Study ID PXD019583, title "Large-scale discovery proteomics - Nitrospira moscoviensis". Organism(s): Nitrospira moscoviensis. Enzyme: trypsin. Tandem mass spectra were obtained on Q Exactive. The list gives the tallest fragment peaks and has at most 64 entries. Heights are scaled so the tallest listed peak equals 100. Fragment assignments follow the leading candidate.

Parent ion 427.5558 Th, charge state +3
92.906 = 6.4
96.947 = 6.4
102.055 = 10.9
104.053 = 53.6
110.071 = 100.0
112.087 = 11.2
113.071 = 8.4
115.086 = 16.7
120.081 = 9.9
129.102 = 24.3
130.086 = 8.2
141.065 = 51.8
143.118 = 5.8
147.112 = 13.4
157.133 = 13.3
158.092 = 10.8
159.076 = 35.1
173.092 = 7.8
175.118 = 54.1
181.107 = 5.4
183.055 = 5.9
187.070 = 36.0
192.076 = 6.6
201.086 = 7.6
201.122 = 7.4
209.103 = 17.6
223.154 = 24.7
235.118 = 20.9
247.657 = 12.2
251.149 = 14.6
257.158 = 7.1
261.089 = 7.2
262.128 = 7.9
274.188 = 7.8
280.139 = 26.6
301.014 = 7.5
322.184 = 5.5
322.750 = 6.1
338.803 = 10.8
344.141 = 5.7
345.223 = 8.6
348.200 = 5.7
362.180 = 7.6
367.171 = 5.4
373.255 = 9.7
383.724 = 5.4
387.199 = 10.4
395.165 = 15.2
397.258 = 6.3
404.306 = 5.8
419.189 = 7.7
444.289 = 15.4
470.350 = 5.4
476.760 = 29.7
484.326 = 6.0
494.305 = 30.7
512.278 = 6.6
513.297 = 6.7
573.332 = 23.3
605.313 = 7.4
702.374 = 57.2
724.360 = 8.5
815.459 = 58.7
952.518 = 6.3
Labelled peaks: imm. E = 102.055 | imm. H = 110.071 | imm. R-NH3 = 112.087 | y_1-NH3+ = 158.092 | a_2+ = 159.076 | internal-EA-CO = 173.092 | y_1+ = 175.118 | internal-AH-CO = 181.107 | b_2+ = 187.070 | internal-EA = 201.086 | internal-AH = 209.103 | internal-HI-CO = 223.154 | internal-HI = 251.149 | y_2-NH3+ = 257.158 | y_2+ = 274.188 | internal-AAH = 280.139 | internal-AHI = 322.184 | y_3+ = 373.255 | internal-DAAH = 395.165 | b_8++ = 419.189 | y_4+ = 444.289 | y_8++ = 476.760 | y_9++ = 512.278 | y_5+ = 573.332 | y_11++ = 605.313 | y_6+ = 702.374 | y_7+ = 815.459 | y_8+ = 952.518
ID: ADAAHIEEAVVR
P(correct): 99%
PTMs: none
Elemental formula: C54H89N17O19
Monoisotopic mass: 1279.6521 Da
Precursor mass error: -5.1 ppm
Intensity explained: 59%
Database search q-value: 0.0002
Protein: tRNA pseudouridine synthase B (truB, A0A0K2GIZ8)
Organism: Nitrospira moscoviensis
Measured neutral mass: 1279.646 Da
Residues the ladder does not order: none